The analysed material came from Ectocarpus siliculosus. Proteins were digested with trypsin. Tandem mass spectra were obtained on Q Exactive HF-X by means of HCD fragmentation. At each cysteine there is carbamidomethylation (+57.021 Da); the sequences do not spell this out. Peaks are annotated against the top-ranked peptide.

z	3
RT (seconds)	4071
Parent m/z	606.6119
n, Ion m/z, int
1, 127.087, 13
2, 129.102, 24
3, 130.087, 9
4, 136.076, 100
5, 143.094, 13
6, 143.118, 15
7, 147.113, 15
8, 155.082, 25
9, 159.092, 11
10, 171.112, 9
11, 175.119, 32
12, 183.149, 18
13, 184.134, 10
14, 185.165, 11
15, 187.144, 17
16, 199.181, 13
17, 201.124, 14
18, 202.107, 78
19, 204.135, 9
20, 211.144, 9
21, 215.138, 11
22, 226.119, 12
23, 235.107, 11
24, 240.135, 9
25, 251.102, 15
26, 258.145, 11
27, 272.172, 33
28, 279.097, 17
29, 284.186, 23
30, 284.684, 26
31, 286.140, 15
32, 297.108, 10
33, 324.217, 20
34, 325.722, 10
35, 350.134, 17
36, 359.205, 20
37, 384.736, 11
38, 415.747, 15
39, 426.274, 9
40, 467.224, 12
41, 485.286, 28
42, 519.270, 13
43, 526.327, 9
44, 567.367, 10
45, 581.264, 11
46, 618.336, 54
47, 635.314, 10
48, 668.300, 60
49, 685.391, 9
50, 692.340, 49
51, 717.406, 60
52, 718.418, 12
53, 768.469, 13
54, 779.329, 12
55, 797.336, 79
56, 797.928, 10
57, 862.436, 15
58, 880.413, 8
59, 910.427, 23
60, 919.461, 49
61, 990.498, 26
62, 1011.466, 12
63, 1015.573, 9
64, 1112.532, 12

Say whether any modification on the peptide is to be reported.
Yes, as follows: deamidation on Q11.

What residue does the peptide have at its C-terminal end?
R (arginine).

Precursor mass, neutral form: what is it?
Taking the proton mass 1.00728 off the m/z and then multiplying by 3 gives 1816.814 Da.

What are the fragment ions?
ion	m/z
Imm-Y	136.076
y6	797.336
y5	668.300
y1	175.119
y7	910.427
int DYA	350.134
b3	286.140
y6-H2O	779.329
y8	1011.466
y9	1112.532
y3	467.224
y4	581.264
a3	258.145

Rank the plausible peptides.
DGIDYAATTIQ[+0.9840]SNYER
Assignment confidence: very strong